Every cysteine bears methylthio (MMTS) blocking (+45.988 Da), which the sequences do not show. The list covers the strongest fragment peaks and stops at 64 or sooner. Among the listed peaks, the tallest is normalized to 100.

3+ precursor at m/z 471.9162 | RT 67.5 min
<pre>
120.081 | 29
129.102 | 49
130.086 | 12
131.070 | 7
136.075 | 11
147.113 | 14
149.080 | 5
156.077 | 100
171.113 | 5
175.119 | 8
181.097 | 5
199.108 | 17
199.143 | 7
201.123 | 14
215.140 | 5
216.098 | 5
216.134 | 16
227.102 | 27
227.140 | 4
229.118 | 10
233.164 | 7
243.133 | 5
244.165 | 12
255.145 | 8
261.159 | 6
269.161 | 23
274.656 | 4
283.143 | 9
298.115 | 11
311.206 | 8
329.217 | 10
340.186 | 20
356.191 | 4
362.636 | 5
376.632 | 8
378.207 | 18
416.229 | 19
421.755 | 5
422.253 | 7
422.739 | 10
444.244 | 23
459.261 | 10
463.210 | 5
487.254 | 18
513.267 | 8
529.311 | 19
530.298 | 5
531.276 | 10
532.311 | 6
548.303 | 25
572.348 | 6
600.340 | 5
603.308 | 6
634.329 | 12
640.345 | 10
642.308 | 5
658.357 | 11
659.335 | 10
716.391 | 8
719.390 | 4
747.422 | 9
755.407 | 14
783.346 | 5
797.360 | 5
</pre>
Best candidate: SKLDSQPELFIH, firm
Molecular formula: C64H100N16O20; Monoisotopic mass: 1412.7300 Da; Error: -2.3 ppm; Backbone bonds with an ion: 10 of 11; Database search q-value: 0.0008; Protein: Histidine kinase/HSP90-like ATPase domain-containing protein (AXG93_4689s1050, A0A176WK91); Taxon: Marchantia polymorpha; Peptide ends: one end was not made by the enzyme
Identified fragments: 156.077: y1, 120.081: imm. F, 227.102: int(PE), 269.161: y2, 444.244: b4, 340.186: int(PEL), 529.311: y4, 416.229: y3, 487.254: int(PELF), 378.207: y6^2, 199.108: b2-NH3, 216.134: b2, 755.407: y6, 201.123: int(LD-CO), 658.357: y5, 659.335: b6, 229.118: int(LD), 329.217: b3, 640.345: y5-H2O, 531.276: b5, 513.267: b5-H2O, 311.206: b3-H2O, 233.164: int(LF-CO), 261.159: int(LF), 243.133: int(EL), 642.308: b6-NH3, 215.140: int(EL-CO), 216.098: int(SQ), 600.340: int(PELFI)

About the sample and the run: Species: Marchantia polymorpha. Cleaved with trypsin. Recorded with HCD fragmentation (instrument: Orbitrap Exploris 480).